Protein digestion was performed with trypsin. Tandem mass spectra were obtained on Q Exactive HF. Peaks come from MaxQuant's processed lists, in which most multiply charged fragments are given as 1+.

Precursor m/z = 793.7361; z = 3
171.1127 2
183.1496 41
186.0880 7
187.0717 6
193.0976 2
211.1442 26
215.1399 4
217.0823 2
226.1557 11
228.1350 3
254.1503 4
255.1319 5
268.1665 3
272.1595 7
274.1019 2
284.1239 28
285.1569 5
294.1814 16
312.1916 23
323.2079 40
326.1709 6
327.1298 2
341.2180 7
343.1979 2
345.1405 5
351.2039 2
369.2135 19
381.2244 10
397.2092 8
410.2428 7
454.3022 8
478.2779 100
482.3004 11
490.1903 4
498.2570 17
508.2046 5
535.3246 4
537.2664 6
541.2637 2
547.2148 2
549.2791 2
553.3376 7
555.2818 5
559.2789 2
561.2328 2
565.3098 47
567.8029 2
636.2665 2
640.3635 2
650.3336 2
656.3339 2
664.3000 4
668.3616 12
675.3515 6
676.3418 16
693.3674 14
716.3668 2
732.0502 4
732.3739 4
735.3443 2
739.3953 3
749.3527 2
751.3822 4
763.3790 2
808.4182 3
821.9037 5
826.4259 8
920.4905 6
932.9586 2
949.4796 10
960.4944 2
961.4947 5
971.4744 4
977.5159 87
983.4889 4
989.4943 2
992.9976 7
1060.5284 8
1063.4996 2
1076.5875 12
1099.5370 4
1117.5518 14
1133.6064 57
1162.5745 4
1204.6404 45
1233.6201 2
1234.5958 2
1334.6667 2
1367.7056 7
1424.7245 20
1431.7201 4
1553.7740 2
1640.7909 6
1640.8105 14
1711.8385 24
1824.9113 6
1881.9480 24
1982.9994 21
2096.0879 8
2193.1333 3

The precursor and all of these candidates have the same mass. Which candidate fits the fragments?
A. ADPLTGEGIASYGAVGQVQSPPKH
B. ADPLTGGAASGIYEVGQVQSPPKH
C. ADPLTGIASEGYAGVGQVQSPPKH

ADPLTGIASEGYAGVGQVQSPPKH, choice C. Matched b and y ions per candidate: 20 for A, 17 for B and 27 for C.

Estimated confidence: 99%
Peak assignments: y4 478.2779, y9 977.5159, y11 1133.6064, y5 565.3098, y12 1204.6404, internal PL-CO 183.1496, internal PPK 323.2079, b3 284.1239, internal PL 211.1442, y17 1711.8385, y19 1881.9480, internal PLT 312.1916, y20 1982.9994, y14 1424.7245, a4 369.2135, b5 498.2570, y6-NH3 676.3418, internal PLT-H2O 294.1814, y16 1640.8105, y6 693.3674, b7 668.3616, y10 1076.5875, internal PLTGI 482.3004, internal PK 226.1557, y3 381.2244, b4 397.2092, y21 2096.0879, b9 826.4259, internal GQ 186.0880, internal PLTGIA 553.3376, y13 1367.7056, internal LTG 272.1595, internal SPPK 410.2428, y8 920.4905, internal DPL 326.1709, y6-H2O 675.3515, y18 1824.9113, b6-H2O 537.2664, b2 187.0717, b6 555.2818, internal VGQ 285.1569, internal ASEG 345.1405, internal LTG-H2O 254.1503, internal LT 215.1399, y20-NH3^2 983.4889, internal QV 228.1350, b8 739.3953, y22 2193.1333, b9-H2O 808.4182, y15 1553.7740, internal SEG 274.1019, a7 640.3635, internal GI 171.1127, y19-NH3^2 932.9586, y9-NH3 960.4944, internal TGIA 343.1979, internal SE 217.0823